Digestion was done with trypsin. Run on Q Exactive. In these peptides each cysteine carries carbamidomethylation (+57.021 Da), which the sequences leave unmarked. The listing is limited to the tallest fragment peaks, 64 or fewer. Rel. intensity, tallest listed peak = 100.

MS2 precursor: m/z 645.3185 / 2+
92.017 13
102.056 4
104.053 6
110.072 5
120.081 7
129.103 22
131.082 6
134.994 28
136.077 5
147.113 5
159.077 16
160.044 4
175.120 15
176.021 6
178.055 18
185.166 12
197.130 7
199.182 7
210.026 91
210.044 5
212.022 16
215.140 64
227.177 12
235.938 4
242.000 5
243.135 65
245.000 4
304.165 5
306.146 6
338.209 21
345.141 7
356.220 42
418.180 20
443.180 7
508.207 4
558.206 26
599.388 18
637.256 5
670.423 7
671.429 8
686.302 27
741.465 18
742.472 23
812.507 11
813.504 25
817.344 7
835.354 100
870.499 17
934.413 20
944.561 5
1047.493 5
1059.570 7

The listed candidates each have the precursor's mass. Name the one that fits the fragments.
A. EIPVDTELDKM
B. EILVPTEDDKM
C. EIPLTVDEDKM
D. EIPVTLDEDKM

Answer B: EILVPTEDDKM. Number of matched b and y ions: 2 for A, 8 for B, 3 for C and 3 for D.

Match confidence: 99%
Explained peaks:
102.056 → a1
104.053 → Imm-M
197.130 → internal VP
199.182 → internal IL-CO
215.140 → a2
227.177 → internal IL
243.135 → b2
338.209 → b3-H2O
356.220 → b3
418.180 → y7^2
443.180 → internal PTED
508.207 → y4
558.206 → internal PTEDD
637.256 → y5
686.302 → internal PTEDDK
817.344 → y7-H2O
835.354 → y7
934.413 → y8
1047.493 → y9
Further peaks fit a co-eluting peptide: SAADMAAAPLTIR (2+), giving b2 159.077, y1 175.120, b4 345.141, y5 599.388, y6 670.423, y7 741.465, y8 812.507